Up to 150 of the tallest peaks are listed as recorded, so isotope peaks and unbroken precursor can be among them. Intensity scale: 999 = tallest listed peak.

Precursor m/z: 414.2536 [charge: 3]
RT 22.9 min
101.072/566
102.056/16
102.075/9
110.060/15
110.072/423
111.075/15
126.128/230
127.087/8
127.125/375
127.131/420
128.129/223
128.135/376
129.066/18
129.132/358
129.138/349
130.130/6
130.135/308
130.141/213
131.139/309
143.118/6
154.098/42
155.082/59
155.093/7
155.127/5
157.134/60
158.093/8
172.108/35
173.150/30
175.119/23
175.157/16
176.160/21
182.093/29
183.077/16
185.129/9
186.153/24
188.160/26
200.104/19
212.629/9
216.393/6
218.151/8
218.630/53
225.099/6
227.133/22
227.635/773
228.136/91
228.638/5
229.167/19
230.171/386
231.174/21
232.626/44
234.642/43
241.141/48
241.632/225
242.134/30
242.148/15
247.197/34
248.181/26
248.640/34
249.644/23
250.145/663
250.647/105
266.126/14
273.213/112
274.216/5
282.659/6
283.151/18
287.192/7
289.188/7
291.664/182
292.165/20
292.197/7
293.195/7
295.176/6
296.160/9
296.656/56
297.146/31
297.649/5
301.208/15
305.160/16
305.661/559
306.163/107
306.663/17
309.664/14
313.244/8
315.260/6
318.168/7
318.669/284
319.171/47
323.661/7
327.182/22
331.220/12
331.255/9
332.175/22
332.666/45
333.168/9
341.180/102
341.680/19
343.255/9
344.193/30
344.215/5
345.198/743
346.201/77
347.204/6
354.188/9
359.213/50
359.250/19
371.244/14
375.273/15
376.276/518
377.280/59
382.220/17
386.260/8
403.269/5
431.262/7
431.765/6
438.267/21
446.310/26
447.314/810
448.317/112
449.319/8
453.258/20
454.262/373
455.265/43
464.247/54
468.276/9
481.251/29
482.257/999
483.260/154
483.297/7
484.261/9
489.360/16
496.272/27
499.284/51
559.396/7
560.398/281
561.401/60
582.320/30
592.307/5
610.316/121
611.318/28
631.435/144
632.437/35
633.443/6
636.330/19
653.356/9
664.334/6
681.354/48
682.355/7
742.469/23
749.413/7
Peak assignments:
m/z 101.07: imm Q
m/z 102.08: imm Q 13C
m/z 110.07: imm H
m/z 111.08: imm H 13C
m/z 126.13: tag reporter
m/z 127.13: tag reporter
m/z 127.13: tag reporter
m/z 128.13: tag reporter
m/z 128.14: tag reporter
m/z 129.13: tag reporter
m/z 129.14: tag reporter
m/z 130.13: tag reporter
m/z 130.14: tag reporter
m/z 130.14: tag reporter
m/z 131.14: tag reporter
m/z 157.13: internal-AL-CO
m/z 172.11: internal-QA-CO
m/z 185.13: internal-AL
m/z 200.10: internal-QA
m/z 230.17: whole tag
m/z 231.17: whole tag 13C
m/z 232.63: b2-H2O^2
m/z 241.63: b2^2
m/z 242.13: b2^2 13C
m/z 266.13: internal-HQ
m/z 296.66: b3-H2O^2
m/z 297.15: b3-NH3^2
m/z 297.65: b3-NH3^2 13C
m/z 305.66: b3^2
m/z 306.16: b3^2 13C
m/z 306.66: b3^2 13C2
m/z 332.18: b4-H2O^2
m/z 332.67: b4-NH3^2
m/z 333.17: b4-NH3^2 13C
m/z 341.18: b4^2
m/z 341.68: b4^2 13C
m/z 345.20: b1
m/z 346.20: b1 13C
m/z 347.20: b1 13C2
m/z 359.25: y1-NH3
m/z 376.28: y1
m/z 377.28: y1 13C
m/z 447.31: y2
m/z 448.32: y2 13C
m/z 449.32: y2 13C2
m/z 454.26: a2
m/z 455.27: a2 13C
m/z 464.25: b2-H2O
m/z 482.26: b2
m/z 483.26: b2 13C
m/z 484.26: b2 13C2
m/z 560.40: y3
m/z 561.40: y3 13C
m/z 582.32: a3
m/z 592.31: b3-H2O
m/z 610.32: b3
m/z 611.32: b3 13C
m/z 631.44: y4
m/z 632.44: y4 13C
m/z 633.44: y4 13C2
m/z 653.36: a4
m/z 681.35: b4
m/z 682.36: b4 13C
m/z 742.47: y5-NH3
Top hit: [TMT6plex]-DHQALAK[TMT6plex]
Estimated confidence: confident
Modifications: a TMT 6/10/11-plex tag on the N-terminus and a TMT 6/10/11-plex tag on K7
Formula: C49[13C]8H95N13[15N]2O15
Bond coverage: 6 of 6
From protein: Protein argonaute-2 (Ago2, Q8CJG0)
Observed mass: 1239.739 Da

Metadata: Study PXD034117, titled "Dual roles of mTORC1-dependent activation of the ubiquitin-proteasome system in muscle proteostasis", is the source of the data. Source organism: Mus musculus. Experimental condition: material: skeletal muscle. Protease used: trypsin. Instrument for these spectra: Q Exactive HF.